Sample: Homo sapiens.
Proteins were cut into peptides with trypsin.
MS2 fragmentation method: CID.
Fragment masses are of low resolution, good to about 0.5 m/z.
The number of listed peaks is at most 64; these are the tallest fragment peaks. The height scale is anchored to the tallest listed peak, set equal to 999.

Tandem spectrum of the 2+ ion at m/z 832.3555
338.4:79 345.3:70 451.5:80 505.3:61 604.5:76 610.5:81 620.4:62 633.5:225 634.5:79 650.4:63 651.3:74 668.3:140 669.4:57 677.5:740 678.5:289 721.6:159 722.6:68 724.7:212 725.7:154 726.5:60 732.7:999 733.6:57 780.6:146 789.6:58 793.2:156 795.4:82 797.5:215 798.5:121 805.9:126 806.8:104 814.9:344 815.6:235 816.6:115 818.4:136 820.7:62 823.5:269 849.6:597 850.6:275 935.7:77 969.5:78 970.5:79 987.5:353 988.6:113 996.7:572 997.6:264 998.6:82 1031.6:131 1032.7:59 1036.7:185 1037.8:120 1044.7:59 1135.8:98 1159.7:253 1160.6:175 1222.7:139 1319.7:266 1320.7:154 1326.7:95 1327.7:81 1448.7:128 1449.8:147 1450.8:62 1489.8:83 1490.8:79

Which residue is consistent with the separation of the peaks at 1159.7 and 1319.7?
The step is 160.0; cysteine (C) with carbamidomethylation has residue mass 160.0 and matches it.

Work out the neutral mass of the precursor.
Neutral mass: 1662.696 Da; formula: (m/z − 1.00728) × 2.

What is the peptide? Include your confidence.
SQEC[Carbamidomethyl]YFD[Carbamidomethyl]PELYR [90%]

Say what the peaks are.
338.4 (y2), 345.3 (b3), 451.5 (y3), 505.3 (b4), 650.4 (b5-H2O), 651.3 (b5-NH3), 668.3 (b5), 669.4 (b5 isotope), 677.5 (y5), 678.5 (y5 isotope), 823.5 (parent-H2O++), 849.6 (y6), 850.6 (y6 isotope), 969.5 (b7-H2O), 970.5 (b7-NH3), 987.5 (b7), 988.6 (b7 isotope), 996.7 (y7), 997.6 (y7 isotope), 1159.7 (y8), 1160.6 (y8 isotope), 1319.7 (y9), 1320.7 (y9 isotope), 1326.7 (b10), 1327.7 (b10 isotope), 1448.7 (y10), 1489.8 (b11), 1490.8 (b11 isotope)

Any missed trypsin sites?
Zero.

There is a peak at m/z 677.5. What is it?
The ion y5 accounts for m/z 677.5: the last 5 residues (PELYR), charge 1+.

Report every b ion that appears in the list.
b3, b4, b5, b7, b10 and b11.